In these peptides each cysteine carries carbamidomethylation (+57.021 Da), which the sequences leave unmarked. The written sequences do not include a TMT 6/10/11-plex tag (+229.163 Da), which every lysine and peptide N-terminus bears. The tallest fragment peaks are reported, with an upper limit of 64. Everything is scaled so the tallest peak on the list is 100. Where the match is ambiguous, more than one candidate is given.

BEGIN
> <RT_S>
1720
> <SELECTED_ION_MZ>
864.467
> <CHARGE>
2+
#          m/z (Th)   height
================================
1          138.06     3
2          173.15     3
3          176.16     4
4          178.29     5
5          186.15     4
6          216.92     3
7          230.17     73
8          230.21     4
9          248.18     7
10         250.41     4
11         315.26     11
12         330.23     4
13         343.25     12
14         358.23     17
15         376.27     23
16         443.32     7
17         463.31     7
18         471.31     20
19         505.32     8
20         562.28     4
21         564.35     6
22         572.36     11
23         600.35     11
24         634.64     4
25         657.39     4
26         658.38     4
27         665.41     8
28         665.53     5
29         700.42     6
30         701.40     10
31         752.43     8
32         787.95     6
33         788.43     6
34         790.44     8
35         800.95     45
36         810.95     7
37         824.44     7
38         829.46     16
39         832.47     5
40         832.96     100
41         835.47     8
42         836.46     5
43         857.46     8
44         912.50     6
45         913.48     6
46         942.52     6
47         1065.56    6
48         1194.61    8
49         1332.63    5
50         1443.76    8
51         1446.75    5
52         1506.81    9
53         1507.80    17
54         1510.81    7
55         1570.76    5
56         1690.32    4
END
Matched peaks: 376.27 is y1+ +K; 463.31 is y2+ +S; 564.35 is y3+ +T; 665.41 is y4+ +T; 752.43 is y5+ +S; 343.25 is b1+ +L; 471.31 is b2+ +Q; 600.35 is b3+ +E; 701.40 is b4+ +T; 829.46 is b5+ +Q; 835.47 is y6-CH4SO+; 912.50 is b6-CH4SO+; 315.26 is a1+; 443.32 is a2+; 572.36 is a3+; 230.17 is cleaved tag
Leading candidate: LQETQM(ox)STTSK (near certain)
Monoisotopic mass: 1726.9177 Da; Share of listed intensity explained: 38%; Cleavages seen: 10 of 10; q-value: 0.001; Neutral mass: 1726.919 Da

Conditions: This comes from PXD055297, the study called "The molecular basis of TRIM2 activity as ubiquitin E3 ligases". Organisms in this study: Homo sapiens and Mus musculus. Sample details: method: TMT isobaric labelling, high pH reversed-phase fractionation, nanoLC-MS/MS DDA; fraction: fraction 10. The sample was digested using trypsin. Ions fragmented via HCD.